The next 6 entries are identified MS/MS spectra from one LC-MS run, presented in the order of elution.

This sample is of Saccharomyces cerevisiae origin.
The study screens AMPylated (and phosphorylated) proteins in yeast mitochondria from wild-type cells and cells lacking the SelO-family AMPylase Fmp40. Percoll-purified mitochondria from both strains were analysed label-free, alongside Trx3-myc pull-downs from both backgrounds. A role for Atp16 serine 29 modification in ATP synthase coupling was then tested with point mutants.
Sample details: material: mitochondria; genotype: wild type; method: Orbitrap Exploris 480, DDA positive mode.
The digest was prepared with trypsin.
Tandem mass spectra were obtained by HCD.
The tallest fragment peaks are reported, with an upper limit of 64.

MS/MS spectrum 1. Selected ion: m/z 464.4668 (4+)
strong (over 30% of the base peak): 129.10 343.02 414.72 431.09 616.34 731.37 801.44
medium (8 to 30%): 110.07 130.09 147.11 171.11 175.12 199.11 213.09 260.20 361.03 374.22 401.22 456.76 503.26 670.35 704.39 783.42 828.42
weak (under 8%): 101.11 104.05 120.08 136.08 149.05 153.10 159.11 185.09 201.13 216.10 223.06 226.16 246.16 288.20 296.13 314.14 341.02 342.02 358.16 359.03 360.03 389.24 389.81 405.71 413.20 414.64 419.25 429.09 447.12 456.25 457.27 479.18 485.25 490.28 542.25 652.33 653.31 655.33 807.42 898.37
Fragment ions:
104.05 imm M
110.07 imm H
120.08 imm F
175.12 y1
216.10 a2
288.20 y2
419.25 y3
490.28 y4
807.42 y7
Putative peptide: NEVFHM[Oxidation]HHSETAMLR, probability 0.90
Apparently also in the isolation window: TPDLEQAR [z=2] - b2 199.11, y2 246.16, b3 314.14, y3 374.22, y4 503.26, y5 616.34, y6 731.37, y7 828.42

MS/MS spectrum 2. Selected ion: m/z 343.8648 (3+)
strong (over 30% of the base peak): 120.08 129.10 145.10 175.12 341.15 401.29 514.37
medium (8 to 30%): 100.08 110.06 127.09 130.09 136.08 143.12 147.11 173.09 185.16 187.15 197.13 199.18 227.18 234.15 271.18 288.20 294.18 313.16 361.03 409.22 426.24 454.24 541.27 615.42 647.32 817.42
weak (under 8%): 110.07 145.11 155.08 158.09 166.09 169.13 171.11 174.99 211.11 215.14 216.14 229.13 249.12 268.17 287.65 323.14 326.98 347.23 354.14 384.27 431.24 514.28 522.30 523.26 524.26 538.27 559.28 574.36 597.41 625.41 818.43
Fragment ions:
110.07 imm H
120.08 imm F
129.10 y1-H2O
130.09 y1-NH3
147.11 y1
185.16 a2
294.18 y2
409.22 y7++
431.24 y3
647.32 y5
817.42 y7
Putative peptide: VLGLSEHFK, probability 0.98

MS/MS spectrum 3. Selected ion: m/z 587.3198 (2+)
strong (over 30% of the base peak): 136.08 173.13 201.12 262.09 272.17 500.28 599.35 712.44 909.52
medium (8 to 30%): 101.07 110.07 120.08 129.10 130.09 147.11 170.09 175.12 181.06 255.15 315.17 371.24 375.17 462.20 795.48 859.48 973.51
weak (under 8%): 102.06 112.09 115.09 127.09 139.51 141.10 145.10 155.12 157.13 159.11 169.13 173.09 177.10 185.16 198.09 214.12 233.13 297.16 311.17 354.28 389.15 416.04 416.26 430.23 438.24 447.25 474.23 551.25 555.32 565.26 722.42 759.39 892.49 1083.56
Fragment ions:
102.06 imm E
112.09 imm R-NH3
173.13 a2
175.12 y1
201.12 b2
214.12 int(VN)
255.15 y2-NH3
262.09 int(NM[Oxidation])
272.17 y2
297.16 b3-H2O
315.17 b3
371.24 y3
375.17 int(NM[Oxidation]I)
462.20 b4
500.28 y4
555.32 parent-CH4SO++
599.35 y5
712.44 y6
795.48 y7-CH4SO
859.48 y7
909.52 y8-CH4SO
973.51 y8
Putative peptide: TVNM[Oxidation]IVEVPR, probability 0.99

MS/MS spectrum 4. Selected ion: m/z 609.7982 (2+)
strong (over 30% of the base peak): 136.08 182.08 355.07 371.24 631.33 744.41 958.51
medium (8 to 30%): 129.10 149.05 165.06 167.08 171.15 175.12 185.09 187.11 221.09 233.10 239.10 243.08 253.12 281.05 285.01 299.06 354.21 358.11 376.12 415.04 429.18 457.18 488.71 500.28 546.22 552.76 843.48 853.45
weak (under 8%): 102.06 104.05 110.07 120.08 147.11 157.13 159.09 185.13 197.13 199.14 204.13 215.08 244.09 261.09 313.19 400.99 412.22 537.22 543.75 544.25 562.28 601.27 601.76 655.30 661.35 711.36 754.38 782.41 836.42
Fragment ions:
102.06 a1
104.05 imm M
175.12 y1
197.13 int(PV)
233.10 a2
243.08 b2-H2O
261.09 b2
354.21 y3-NH3
358.11 b3-H2O
371.24 y3
376.12 b3
457.18 b4-H2O
500.28 y4
631.33 y5
744.41 y6
843.48 y7
958.51 y8
Putative peptide: EMDVLMEPVR, probability 0.99

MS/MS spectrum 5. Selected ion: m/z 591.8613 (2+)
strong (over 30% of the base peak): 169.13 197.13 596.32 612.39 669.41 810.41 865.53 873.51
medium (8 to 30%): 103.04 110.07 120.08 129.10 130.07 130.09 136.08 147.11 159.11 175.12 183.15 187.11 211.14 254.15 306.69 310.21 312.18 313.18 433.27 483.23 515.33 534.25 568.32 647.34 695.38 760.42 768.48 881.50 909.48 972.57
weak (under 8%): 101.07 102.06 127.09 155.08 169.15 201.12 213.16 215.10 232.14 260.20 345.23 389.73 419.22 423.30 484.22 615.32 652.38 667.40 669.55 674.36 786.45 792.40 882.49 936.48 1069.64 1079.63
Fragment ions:
129.10 y1-H2O
130.09 y1-NH3
147.11 y1
183.15 a2
211.14 b2
310.21 b3
419.22 y4
423.30 b4
534.25 y5
647.34 y6
760.42 y7
873.51 y8
972.57 y9
1069.64 y10
Putative peptide: LPVLILDNGTK, probability 0.99

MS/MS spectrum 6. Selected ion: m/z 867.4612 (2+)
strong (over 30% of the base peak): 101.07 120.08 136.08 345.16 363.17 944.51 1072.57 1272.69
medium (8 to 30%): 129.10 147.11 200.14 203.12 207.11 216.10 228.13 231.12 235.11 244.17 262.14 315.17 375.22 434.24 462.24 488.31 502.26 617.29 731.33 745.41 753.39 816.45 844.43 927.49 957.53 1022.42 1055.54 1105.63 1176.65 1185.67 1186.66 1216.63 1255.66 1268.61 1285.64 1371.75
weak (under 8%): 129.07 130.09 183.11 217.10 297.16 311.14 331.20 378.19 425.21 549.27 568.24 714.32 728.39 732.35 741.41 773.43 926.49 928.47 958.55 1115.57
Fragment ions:
101.07 imm Q
120.08 imm F
129.10 y1-H2O
130.09 y1-NH3
147.11 y1
200.14 int(QV-CO)
207.11 a2
216.10 int(SQ)
217.10 b2-H2O
228.13 int(QV)
235.11 b2
262.14 y2
297.16 int(SQV-H2O)
315.17 int(SQV)
345.16 b3-H2O
363.17 b3
375.22 y3
434.24 a4
462.24 b4
488.31 y4
549.27 b5
728.39 y6-NH3
741.41 y13-H2O++
745.41 y6
816.45 y7
926.49 y8-H2O
927.49 y8-NH3
944.51 y8
1055.54 y9-NH3
1072.57 y9
1255.66 y11-NH3
1272.69 y11
1371.75 y12
Putative peptide: FSQVSLQQAQELLDK, probability 0.99